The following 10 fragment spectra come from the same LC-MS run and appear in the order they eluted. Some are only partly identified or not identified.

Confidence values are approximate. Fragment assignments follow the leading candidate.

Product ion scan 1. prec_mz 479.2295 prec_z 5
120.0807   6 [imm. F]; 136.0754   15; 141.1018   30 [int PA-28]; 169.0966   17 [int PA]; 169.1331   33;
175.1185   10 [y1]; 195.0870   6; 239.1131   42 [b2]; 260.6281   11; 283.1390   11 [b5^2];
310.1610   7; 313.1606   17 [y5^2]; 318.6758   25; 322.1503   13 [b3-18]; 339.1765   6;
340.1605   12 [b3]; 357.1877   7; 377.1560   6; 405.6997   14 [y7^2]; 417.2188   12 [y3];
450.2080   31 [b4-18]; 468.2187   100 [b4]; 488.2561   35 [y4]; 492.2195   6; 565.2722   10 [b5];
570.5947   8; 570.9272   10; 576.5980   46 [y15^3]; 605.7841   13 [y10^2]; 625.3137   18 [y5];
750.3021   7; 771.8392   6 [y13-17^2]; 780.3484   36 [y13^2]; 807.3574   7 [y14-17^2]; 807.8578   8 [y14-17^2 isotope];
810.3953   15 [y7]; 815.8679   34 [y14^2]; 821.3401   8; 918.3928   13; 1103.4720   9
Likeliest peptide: THTQPVPASFDREDGQHAQNR picked at isotope +1
Confidence in the match: 99%
Alternatives: -
Bonds covered: 13 of 20
Species: Saccharomyces cerevisiae
Order taken from the database: T1-H2, S9-D11, R12-D14, G15-Q16, Q19-N20

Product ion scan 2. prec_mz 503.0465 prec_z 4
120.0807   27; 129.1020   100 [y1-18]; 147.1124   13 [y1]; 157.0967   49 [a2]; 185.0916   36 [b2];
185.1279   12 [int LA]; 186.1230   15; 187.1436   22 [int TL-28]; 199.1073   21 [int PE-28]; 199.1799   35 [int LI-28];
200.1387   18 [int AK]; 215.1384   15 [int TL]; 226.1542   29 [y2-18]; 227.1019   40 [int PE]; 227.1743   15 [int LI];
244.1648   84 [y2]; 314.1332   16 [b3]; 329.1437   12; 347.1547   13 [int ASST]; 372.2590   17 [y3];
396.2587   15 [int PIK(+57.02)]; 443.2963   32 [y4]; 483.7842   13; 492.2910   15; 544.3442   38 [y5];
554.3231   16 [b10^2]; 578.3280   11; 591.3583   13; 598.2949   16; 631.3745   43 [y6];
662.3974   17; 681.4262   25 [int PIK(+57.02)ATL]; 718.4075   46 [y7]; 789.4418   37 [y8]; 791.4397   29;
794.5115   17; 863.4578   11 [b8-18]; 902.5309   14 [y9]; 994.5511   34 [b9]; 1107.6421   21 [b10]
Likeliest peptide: SPEPIK(+57.02)ATLILASSTAKPK
Confidence in the match: 65%
Alternatives: -

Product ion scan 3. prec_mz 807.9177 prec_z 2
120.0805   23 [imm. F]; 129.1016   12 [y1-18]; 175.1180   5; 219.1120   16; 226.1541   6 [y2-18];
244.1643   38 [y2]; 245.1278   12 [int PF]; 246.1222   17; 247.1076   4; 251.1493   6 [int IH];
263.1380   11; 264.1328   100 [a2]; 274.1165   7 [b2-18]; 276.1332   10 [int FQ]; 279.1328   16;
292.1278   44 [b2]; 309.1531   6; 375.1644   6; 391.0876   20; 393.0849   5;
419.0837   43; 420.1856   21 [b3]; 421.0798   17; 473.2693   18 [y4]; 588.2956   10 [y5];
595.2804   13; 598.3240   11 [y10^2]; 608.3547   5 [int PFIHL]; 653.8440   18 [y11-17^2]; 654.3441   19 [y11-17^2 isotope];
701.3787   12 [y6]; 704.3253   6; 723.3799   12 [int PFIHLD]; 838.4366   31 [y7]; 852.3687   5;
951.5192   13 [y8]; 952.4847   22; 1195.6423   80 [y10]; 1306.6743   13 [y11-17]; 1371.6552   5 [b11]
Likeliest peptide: (+57.02)-SFQPFIHLDTQPK
Confidence in the match: 65%
Alternatives: -

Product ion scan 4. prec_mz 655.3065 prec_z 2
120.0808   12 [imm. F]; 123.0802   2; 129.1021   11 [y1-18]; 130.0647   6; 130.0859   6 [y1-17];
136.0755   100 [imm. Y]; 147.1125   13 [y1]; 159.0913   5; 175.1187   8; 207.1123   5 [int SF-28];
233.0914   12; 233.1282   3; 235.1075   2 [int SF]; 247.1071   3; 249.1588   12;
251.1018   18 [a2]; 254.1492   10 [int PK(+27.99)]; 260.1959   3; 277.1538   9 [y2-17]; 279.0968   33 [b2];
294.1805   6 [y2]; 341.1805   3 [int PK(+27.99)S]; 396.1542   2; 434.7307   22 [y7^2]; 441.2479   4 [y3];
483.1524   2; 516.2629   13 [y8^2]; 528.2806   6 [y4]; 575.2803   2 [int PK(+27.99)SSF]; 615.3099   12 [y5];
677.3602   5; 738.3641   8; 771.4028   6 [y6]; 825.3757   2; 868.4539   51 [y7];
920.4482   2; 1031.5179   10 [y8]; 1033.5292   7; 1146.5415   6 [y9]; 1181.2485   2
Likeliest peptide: YDYPK(+27.99)SSFFK
Confidence in the match: 85%
Alternatives: -
Bonds covered: 9 of 9
Species: Saccharomyces cerevisiae
Order taken from the database: none

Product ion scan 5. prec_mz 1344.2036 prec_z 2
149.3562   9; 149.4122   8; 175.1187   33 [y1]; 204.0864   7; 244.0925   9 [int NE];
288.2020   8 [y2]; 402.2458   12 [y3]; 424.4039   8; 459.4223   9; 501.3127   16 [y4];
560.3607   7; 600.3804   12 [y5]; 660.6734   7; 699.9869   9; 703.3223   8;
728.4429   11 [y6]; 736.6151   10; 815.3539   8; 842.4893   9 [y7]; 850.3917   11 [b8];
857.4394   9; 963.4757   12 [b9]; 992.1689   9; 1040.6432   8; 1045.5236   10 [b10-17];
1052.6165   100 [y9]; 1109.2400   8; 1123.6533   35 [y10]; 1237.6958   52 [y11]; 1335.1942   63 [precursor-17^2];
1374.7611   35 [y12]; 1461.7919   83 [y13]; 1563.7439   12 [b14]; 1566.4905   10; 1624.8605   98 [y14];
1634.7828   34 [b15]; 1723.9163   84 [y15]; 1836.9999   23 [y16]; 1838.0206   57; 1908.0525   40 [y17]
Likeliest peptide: FSSNETLAIVYSHNAPLNQVVNLR picked at isotope +1
Confidence in the match: 99%
Alternatives: -
Bonds covered: 16 of 23
Species: Saccharomyces cerevisiae
Order taken from the database: F1-L7, P16-L17

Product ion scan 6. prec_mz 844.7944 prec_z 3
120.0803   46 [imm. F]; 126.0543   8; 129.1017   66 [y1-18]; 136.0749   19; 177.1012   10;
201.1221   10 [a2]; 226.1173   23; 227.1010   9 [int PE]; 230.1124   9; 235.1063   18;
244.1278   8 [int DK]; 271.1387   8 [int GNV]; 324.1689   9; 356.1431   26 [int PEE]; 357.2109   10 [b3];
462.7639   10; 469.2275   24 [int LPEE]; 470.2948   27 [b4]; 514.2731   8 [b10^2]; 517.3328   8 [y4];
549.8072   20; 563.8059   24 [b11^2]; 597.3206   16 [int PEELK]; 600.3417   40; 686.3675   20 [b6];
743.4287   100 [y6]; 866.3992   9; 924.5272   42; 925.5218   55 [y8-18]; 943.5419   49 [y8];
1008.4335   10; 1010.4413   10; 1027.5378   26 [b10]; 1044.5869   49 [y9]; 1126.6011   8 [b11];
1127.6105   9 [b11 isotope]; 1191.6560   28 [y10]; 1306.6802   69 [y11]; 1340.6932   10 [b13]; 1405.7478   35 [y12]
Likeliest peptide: IDKITDGLGNVVDFTSLPEELKK picked at isotope +1
Confidence in the match: 99%
Alternatives: -
Bonds covered: 11 of 22
Species: Saccharomyces cerevisiae
Order taken from the database: I1-K3, T5-D6, G7-N10, S16-L17, P18-E19, E20-K23

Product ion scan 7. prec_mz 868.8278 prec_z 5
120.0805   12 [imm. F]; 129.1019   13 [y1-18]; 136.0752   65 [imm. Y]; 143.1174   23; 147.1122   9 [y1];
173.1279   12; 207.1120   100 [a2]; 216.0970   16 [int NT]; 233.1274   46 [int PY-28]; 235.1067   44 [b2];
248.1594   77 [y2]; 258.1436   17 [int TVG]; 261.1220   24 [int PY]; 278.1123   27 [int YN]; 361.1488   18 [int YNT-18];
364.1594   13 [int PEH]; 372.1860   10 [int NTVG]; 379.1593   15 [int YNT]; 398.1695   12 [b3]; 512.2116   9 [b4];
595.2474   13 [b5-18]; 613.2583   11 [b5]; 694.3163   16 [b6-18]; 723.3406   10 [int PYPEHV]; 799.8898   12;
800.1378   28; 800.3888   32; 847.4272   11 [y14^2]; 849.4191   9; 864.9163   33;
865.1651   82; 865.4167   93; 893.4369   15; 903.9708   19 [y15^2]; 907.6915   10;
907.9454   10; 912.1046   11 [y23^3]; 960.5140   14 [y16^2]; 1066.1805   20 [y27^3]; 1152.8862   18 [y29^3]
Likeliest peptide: SFYNTVGIPYPEHVGM(+15.99)SEEQHLLWETNRLPLSAYDTK picked at isotope +2
Confidence in the match: 90%
Alternatives: -
Bonds covered: 12 of 36
Species: Saccharomyces cerevisiae
Order taken from the database: S1-F2, V6-I8, P9-Y10, P11-V14, G15-H21, W24-D35

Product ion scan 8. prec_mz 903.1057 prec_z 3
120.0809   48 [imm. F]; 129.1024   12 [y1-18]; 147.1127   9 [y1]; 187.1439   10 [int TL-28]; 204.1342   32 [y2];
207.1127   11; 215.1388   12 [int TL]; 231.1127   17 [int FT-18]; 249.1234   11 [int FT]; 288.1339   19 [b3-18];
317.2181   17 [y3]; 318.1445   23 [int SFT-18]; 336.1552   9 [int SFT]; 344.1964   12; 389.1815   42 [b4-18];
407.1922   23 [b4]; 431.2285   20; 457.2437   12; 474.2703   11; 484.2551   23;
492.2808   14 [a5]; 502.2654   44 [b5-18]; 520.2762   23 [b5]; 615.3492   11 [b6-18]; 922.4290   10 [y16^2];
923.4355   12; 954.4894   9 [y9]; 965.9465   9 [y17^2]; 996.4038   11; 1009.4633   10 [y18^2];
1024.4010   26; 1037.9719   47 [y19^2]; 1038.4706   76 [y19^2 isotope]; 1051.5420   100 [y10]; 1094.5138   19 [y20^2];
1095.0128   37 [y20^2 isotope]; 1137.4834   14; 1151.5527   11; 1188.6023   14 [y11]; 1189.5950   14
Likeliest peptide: ASFTLIGSSSFEEYHPPND(-18.01)ESLLGK
Confidence in the match: 65%
Alternatives: ASFTLIGSSSFEEYHPPNDE(-18.01)SLLGK 15%; ASFTLIGSSSFEEYHPPNDES(-18.01)LLGK 5%
Species: Saccharomyces cerevisiae

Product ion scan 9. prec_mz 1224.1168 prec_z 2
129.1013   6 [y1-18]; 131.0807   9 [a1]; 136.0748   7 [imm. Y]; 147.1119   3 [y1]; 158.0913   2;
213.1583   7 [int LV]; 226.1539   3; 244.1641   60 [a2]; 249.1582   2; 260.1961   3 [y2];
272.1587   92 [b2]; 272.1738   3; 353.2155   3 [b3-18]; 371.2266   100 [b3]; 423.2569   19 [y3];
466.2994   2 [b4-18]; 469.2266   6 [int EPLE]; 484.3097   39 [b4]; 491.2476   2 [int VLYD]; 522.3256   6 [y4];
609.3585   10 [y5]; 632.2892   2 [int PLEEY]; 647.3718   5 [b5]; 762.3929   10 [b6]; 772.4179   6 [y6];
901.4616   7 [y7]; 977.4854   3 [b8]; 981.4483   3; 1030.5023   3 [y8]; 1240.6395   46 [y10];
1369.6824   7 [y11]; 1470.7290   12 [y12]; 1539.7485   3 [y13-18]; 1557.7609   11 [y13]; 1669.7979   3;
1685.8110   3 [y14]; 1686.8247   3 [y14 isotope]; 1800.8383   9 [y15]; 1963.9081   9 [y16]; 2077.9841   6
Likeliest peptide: (+57.02)-TLVLYDQSTEPLEEYSVYLK
Confidence in the match: 70%
Alternatives: -

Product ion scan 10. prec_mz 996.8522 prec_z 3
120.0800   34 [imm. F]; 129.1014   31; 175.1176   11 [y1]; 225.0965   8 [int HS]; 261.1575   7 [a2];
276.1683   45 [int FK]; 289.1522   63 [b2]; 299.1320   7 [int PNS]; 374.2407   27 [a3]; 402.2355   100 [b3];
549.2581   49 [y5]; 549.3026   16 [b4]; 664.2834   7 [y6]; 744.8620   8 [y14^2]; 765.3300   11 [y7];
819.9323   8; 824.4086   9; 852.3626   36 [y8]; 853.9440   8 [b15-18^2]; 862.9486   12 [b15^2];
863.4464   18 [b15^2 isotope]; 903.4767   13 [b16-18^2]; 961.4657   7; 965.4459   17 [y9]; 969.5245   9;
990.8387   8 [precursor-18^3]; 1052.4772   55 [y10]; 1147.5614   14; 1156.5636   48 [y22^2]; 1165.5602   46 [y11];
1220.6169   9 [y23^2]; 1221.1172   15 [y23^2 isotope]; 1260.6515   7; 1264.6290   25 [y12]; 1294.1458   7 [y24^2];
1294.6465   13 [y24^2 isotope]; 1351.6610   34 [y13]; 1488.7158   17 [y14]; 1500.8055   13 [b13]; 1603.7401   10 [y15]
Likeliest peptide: (+27.99)-LFIFKPNSPSILDHSVISISTDTGSER
Confidence in the match: 90%
Alternatives: -
Bonds covered: 16 of 26
Species: Saccharomyces cerevisiae
Order taken from the database: L1-F2, P6-L12, T23-E26

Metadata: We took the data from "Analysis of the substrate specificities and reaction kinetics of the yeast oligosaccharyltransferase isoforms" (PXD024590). Sample organism: Saccharomyces cerevisiae. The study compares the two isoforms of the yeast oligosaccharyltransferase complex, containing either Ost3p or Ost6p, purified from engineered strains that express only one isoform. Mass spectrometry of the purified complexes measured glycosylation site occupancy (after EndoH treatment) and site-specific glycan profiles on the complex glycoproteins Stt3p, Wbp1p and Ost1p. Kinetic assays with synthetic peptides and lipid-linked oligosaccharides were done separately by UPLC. Sample details: strain: BY4742 derivative; material: purified oligosaccharyltransferase complex; genotype: OST3 complex only (ost6 deletion, OST3 overexpression, OST4-1D4 tag); extract: tryptic peptides, EndoH deglycosylated. Proteins were digested with trypsin. Instrument = Q Exactive; fragmentation = HCD.